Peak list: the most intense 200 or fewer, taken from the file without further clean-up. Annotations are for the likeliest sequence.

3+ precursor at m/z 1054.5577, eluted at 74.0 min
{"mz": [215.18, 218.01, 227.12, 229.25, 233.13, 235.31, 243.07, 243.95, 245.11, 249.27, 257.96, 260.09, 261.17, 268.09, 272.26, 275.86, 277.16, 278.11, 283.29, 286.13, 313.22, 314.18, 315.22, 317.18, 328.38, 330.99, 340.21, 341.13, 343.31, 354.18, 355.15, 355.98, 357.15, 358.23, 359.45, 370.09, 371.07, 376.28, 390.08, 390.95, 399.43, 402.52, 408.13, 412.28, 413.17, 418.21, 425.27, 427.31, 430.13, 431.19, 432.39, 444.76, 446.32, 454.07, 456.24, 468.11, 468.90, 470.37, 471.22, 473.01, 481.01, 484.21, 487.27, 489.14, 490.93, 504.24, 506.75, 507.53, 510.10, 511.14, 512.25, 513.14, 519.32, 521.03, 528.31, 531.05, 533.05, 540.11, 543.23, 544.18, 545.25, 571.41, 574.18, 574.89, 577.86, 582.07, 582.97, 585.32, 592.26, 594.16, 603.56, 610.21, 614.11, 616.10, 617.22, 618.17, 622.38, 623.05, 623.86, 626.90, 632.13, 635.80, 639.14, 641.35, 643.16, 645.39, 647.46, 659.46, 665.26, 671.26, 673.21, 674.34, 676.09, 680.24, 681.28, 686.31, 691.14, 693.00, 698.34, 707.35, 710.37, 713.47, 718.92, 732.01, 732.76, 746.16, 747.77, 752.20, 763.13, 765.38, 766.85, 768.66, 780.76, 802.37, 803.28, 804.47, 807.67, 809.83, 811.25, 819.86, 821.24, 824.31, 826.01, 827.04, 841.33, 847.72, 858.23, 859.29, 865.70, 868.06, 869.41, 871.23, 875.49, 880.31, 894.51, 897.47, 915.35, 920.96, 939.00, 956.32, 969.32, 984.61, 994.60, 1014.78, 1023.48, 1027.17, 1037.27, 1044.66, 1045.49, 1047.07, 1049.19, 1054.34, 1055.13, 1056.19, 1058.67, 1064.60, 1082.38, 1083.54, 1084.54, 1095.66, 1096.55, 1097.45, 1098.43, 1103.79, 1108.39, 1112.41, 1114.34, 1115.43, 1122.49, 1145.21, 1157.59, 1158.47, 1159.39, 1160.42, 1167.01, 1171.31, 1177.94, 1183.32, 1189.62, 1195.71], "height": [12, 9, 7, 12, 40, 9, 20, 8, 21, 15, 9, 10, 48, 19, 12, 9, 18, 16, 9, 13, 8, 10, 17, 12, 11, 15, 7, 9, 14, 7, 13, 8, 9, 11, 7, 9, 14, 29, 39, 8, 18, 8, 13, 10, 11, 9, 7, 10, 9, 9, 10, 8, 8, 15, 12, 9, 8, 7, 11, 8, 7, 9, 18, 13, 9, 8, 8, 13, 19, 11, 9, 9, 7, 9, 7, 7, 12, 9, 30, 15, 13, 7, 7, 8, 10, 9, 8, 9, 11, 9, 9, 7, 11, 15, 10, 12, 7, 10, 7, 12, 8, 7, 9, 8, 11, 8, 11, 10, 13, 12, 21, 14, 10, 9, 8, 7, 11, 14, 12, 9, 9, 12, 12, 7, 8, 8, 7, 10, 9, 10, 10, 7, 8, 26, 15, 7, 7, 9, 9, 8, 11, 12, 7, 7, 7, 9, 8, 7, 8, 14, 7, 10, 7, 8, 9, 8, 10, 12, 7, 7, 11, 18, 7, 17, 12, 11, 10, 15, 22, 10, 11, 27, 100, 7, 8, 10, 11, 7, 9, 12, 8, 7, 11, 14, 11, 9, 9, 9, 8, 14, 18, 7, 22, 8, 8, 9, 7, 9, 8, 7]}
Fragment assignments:
- b3, 376.28
- y8, 802.37
- b10, 1159.39
- y7, 673.21
- y11, 1157.59
- b2, 277.16
- y6, 616.10
- y10, 1044.66
- y8 isotope, 803.28
- a2, 249.27
- y3, 317.18
- y9, 915.35
- y2, 218.01
- b10 isotope, 1160.42
- y11 isotope, 1158.47
Proposed peptides:
1. IYVLQQLDEGVAYNMPAVLELEGALDVAK, high, 99%
Modifications: none | Chemical formula: C143H229N33O45S | Calculated mass: 3160.6366 Da | Mass error: +4.6 ppm | Intensity explained: 10% | From protein: Plipastatin synthase subunit D (ppsD, P94459) | Position in protein: 1066-1094

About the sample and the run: The sample was prepared from Bacillus subtilis subsp. subtilis NCIB 3610 = ATCC 6051 = DSM 10. Cell pellets lysed in 6 M guanidine HCl with heating, methanol precipitation, reduction/alkylation (TCEP/CAA) in urea, overnight trypsin digestion, Strata-X desalting; peptides analysed by nanoLC-MS/MS on Orbitrap instruments. Recorded for this sample: strain: NCIB 3610; material: pellicle biofilm cells; time: 32 h. Cleaved with trypsin. Fragmentation method: HCD. The fragment scans are low resolution (about ±0.5 m/z).